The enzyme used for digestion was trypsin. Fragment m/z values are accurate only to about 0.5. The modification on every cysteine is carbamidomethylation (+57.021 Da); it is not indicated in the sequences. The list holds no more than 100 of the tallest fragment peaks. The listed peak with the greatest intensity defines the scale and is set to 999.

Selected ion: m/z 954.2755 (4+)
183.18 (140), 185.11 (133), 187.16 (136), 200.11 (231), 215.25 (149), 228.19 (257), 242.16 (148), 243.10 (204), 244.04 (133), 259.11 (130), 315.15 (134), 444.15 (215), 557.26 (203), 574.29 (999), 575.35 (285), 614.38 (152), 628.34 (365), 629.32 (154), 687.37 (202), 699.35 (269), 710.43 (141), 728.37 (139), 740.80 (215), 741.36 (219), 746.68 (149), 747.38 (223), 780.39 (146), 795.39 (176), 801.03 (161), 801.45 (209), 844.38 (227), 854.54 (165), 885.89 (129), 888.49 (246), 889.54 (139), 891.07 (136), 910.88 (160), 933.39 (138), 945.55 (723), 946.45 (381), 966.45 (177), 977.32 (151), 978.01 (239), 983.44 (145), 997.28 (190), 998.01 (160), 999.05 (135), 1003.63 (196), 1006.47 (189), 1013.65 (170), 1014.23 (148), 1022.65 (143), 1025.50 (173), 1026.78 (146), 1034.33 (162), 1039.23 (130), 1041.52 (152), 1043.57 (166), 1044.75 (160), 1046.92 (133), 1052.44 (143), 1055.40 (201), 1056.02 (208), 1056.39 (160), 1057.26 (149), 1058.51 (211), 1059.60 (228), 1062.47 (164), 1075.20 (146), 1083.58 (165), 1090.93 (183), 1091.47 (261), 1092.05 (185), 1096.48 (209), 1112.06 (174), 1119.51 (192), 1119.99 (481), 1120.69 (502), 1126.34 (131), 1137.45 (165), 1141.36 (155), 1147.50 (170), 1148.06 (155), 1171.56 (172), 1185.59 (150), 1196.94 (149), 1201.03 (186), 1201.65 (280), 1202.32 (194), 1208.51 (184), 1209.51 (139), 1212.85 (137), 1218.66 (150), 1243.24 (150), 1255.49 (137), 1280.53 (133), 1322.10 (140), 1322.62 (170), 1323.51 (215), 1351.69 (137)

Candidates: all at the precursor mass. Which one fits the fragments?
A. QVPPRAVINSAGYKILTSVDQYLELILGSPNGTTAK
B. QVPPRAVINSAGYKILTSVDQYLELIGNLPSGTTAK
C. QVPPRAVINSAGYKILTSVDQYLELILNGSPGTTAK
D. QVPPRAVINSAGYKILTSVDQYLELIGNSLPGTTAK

D: QVPPRAVINSAGYKILTSVDQYLELIGNSLPGTTAK.

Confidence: 98%
Peak assignments:
574.29	y6
687.37	y7 +L
888.49	y9 +NS
945.55	y10 +G
1058.51	y11 +I
1003.63	y19^2
228.19	b2 +QV
854.54	b16^2
998.01	b19^2 +TSV
1119.99	b21^2 +DQ
557.26	y6-17
1041.52	y11-17
200.11	a2 or y2-18
575.35	y6 isotope
889.54	y9 isotope
946.45	y10 isotope